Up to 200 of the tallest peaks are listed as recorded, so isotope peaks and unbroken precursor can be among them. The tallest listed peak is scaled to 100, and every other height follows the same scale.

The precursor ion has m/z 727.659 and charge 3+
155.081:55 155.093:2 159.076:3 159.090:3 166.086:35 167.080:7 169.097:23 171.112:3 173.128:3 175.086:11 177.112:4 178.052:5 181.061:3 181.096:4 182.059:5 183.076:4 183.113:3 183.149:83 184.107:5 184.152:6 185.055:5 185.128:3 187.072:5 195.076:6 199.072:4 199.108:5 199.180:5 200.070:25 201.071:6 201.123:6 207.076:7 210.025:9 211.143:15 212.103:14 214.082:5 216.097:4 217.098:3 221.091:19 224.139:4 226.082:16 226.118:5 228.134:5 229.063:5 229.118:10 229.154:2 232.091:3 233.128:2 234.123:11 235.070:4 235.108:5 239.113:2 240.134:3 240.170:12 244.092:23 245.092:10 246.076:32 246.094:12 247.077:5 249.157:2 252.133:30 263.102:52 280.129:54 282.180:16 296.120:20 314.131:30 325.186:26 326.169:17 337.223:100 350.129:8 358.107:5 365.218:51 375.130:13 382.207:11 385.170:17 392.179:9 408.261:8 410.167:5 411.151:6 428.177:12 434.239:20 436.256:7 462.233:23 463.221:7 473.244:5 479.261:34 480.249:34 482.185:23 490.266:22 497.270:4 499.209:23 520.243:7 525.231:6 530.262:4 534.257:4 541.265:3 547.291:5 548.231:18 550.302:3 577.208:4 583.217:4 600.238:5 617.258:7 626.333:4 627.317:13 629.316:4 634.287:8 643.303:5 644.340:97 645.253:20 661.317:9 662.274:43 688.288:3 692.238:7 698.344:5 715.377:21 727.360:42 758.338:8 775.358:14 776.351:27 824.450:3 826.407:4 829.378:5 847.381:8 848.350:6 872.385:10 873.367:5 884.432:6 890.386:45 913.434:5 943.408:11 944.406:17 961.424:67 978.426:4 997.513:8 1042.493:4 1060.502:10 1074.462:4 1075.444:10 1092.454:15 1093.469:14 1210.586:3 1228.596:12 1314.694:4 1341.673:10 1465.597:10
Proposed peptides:
1. NPTDAYLDAMMNEAPGPINF 0.99
Modified residues: none; Elemental formula: C95H141N23O32S2; Theoretical neutral mass: 2179.9554 Da; Intensity explained: 47%; Backbone bonds with an ion: 14 of 19; Protein: Myosin regulatory light chain 12B (Myl12b, Q3THE2); Residues: 64-83; Organism: Mus musculus; Order not shown by the fragments: N1-P2, T3-D4, M11-E13, P17-I18
Peaks accounted for:
166.086 y1
280.129 y2
490.266 y4
547.291 y5
644.340 y6
715.377 y7
212.103 b2
428.177 b4
499.209 b5
662.274 b6
775.358 b7
890.386 b8
961.424 b9
1092.454 b10
263.102 y2-17
473.244 y4-17
530.262 y5-17
627.317 y6-17
698.344 y7-17
826.407 y8-18
195.076 b2-17
296.120 b3-17
410.167 b4-18
411.151 b4-17
482.185 b5-17
645.253 b6-17
758.338 b7-17
872.385 b8-18
873.367 b8-17
943.408 b9-18
944.406 b9-17
1074.462 b10-18
1075.444 b10-17
184.107 a2
226.118 internal APG
252.133 internal PGP
325.186 internal PIN
365.218 internal PGPI
375.130 internal MNE
382.207 internal GPIN
385.170 internal PTDA
392.179 internal YLD
463.221 internal DAYL
479.261 internal PGPIN
548.231 internal PTDAY
661.317 internal PTDAYL

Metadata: This one is from Mus musculus. Sample conditions: strain: C57BL/6J; material: testis; time: 8 weeks of age; extract: calmodulin immunoprecipitation eluate. The sample was digested using trypsin. Note that the instrument was Q Exactive HF. Peaks come from MaxQuant's processed lists, in which most multiply charged fragments are given as 1+.